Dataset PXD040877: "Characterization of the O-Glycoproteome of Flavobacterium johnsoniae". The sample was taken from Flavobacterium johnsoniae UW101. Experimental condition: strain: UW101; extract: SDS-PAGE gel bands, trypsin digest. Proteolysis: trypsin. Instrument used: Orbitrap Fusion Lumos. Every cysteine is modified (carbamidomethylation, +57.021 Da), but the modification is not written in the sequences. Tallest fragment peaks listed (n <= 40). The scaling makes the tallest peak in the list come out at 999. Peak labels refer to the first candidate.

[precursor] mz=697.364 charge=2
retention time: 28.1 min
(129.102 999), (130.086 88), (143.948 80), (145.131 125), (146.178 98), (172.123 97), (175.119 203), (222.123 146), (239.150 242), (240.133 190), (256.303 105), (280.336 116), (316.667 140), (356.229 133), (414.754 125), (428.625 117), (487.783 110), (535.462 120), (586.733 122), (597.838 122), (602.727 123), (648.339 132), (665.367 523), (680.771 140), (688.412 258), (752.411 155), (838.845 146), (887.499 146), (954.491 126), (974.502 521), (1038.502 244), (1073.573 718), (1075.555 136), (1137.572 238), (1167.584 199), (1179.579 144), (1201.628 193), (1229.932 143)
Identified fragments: {"y1": 175.119, "y6": 752.411, "y9": 1038.502, "y10": 1137.572, "b3": 356.229, "y6-CH4SO": 688.412, "y9-CH4SO": 974.502, "y10-CH4SO": 1073.573, "y11-CH4SO": 1201.628, "b2-H2O": 239.150, "b2-NH3": 240.133, "p-CH4SO++": 665.367}
Match: KQVGNDFAVIM[+15.9949]R
Probability correct: 0.90
Other contenders: nothing close
PTMs: oxidation on M11
Calculated mass: 1392.7184 Da
Explained intensity: 47%
Bonds covered: 4 of 11
Organism: Flavobacterium johnsoniae
Residues the ladder does not order: K1-Q2, G4-D6, F7-M11